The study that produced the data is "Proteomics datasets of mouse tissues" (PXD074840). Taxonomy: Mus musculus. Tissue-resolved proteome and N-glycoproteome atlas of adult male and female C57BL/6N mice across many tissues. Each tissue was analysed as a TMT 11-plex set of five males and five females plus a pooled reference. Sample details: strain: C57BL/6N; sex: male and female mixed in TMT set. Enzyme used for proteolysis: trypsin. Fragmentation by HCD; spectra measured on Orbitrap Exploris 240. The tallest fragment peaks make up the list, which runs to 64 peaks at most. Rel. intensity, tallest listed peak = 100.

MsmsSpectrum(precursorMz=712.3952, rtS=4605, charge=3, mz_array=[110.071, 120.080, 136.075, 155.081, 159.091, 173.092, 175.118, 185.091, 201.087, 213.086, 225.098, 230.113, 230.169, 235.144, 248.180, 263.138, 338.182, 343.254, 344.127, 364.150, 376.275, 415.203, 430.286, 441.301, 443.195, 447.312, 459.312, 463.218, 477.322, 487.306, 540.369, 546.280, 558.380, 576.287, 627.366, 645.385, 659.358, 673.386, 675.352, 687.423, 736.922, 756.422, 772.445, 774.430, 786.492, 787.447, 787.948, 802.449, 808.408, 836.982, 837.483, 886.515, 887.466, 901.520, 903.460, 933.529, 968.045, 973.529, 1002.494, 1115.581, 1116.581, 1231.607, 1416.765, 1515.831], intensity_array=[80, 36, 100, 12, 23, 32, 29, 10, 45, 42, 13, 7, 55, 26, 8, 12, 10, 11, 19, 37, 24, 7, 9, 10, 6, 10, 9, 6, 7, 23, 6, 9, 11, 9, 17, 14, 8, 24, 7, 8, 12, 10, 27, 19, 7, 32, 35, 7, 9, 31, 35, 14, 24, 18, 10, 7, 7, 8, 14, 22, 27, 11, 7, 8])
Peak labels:
136.075 immonium Y
159.091 immonium W
173.092 a2
175.118 y1
201.087 b2
230.169 whole tag
364.150 b3
415.203 y3-NH3
463.218 b4
540.369 int(VTK[TMT6plex]-H2O)
546.280 y4
558.380 int(VTK[TMT6plex])
659.358 y5
687.423 int(TK[TMT6plex]LD)
736.922 y10++
772.445 y6
787.447 y11++
787.948 y11++ iso1
836.982 y12++
837.483 y12++ iso1
886.515 y13++
887.466 y7
968.045 y14++
1002.494 y8
1115.581 y9
1116.581 y9 iso1
Call: AEYVVTK[TMT6plex]LDDLINWAR, 99%
Modifications: a TMT 6/10/11-plex tag on K7
Molecular formula: C95[13C]4H156N23[15N]O28
Intensity explained: 53%
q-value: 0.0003
Taxon: Mus musculus
Order taken from the database: A1-E2, N13-A15